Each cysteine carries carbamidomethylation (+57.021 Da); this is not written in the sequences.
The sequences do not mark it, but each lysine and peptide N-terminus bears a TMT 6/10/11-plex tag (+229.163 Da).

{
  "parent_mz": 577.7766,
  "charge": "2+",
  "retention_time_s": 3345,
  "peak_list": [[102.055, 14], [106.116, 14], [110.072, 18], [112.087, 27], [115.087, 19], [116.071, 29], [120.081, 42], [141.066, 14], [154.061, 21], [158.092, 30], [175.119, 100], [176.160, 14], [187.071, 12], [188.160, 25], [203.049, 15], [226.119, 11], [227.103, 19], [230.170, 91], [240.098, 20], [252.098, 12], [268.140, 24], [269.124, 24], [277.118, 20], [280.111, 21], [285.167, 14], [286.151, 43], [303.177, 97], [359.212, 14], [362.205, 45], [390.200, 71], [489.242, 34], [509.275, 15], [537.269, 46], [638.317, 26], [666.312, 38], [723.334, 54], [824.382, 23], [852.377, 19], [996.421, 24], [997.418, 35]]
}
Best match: CFEGEQR
Estimated probability: 99%
Intensity explained: 70% | Bonds covered: 6 of 6
Annotation: imm E 102.055, imm R-NH3 112.087, imm F 120.081, y1-NH3 158.092, y1 175.119, internal-EG 187.071, whole tag 230.170, internal-FE 277.118, y2-H2O 285.167, y2-NH3 286.151, y2 303.177, a1 362.205, b1 390.200, y4 489.242, a2 509.275, b2 537.269, a3 638.317, b3 666.312, b4 723.334, a5 824.382, b5 852.377

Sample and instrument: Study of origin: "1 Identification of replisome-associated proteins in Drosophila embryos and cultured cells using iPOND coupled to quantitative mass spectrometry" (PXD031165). The material is from Drosophila melanogaster. The sample: material: whole embryos; time: 3-5 h after egg laying (post-MZT); extract: iPOND streptavidin pull-down of EdU-labelled nascent chromatin; multiplexed conditions: EdU pulse and thymidine chase replicates. The peptides come from proteins digested with trypsin. The fragments were produced by HCD.